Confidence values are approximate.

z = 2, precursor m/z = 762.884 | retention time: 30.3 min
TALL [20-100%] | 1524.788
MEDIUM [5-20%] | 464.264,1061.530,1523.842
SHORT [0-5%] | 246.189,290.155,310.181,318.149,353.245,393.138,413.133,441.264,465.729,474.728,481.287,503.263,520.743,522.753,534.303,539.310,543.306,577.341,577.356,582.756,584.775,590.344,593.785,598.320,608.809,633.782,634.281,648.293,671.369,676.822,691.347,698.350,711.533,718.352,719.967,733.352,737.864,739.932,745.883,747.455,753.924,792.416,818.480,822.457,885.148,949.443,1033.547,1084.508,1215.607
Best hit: ANVRPC(+57.02)YSLPGYK (prob. 0.80)
Matched peaks:
m/z 1524.788: p
m/z 464.264: y4
m/z 1061.530: b9
m/z 474.728: b8^2
m/z 1215.607: b11
m/z 522.753: b9-NH3^2
m/z 698.350: b6
m/z 465.729: b8-H2O^2
m/z 310.181: y2
m/z 577.341: y5
m/z 441.264: b4

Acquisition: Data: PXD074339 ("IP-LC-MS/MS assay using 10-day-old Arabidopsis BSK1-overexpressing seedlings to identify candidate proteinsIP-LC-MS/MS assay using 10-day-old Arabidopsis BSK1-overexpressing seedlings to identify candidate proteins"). The sample material stems from Arabidopsis thaliana. The sample: material: seedlings; time: 10 days; extract: anti-GFP immunoprecipitation. Enzyme used for proteolysis: trypsin. Instrument: timsTOF Pro; fragmentation: CID.